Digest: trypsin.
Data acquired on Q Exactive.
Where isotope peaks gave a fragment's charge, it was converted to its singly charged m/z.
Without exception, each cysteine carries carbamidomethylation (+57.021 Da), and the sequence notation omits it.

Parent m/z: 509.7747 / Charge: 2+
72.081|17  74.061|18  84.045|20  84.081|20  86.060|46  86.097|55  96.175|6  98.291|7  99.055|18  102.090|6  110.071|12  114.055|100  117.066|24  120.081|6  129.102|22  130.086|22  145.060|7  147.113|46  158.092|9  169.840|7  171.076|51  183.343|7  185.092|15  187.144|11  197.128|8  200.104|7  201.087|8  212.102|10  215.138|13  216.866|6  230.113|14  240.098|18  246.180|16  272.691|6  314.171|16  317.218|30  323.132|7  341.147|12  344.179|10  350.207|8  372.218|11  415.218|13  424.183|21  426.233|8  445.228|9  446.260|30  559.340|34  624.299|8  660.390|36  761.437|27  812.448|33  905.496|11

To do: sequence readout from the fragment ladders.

Taking the precursor at m/z 509.7747 with its charge of 2+, we get a neutral mass of 1017.535 Da.

y series, reading in from the C-terminus, initial value water plus a proton (19.018):
y1 147.113: +128.095 = K
y2 246.180: +99.067 = V
y3 317.218: +71.038 = A
y4 446.260: +129.042 = E
y5 559.340: +113.080 = L/I
y6 660.390: +101.050 = T
y7 761.437: +101.047 = T
y9 905.496: +144.059 = a gap consistent with G + S
How far from the last y ion to MH+? 113.05 = A with the terminal +42.01

Stepping through the b ions from the N-terminus, beginning from a proton (1.007):
b1 114.055: +113.048 = A with the terminal +42.01
b2 171.076: +57.021 = G

From b 171.076, y 761.437 and the neutral mass: 87.04 = S

It matches [Acetyl]-AGSTTIEAVK, which is 1017.534 Da by calculation. Note that the steps do not separate L from I.

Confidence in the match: confident
Matched peaks: 114.055 b1, 86.097 immonium L/I, 171.076 b2, 86.060 a1, 147.113 y1, 660.390 y6, 559.340 y5, 446.260 y4, 317.218 y3, 761.437 y7, 117.066 internal GS-CO, 129.102 y1-H2O, 130.086 y1-NH3, 84.081 immonium K-NH3, 84.045 immonium E-H2O, 74.061 immonium T, 240.098 b3-H2O, 72.081 immonium V, 246.180 y2, 314.171 internal IEA, 230.113 a3, 215.138 internal TI, 415.218 internal TIEA, 341.147 b4-H2O, 905.496 y9, 187.144 internal TI-CO, 372.218 y7-H2O++, 344.179 internal TIE, 445.228 internal TTIE, 197.128 internal TI-H2O, 201.087 internal EA, 145.060 internal GS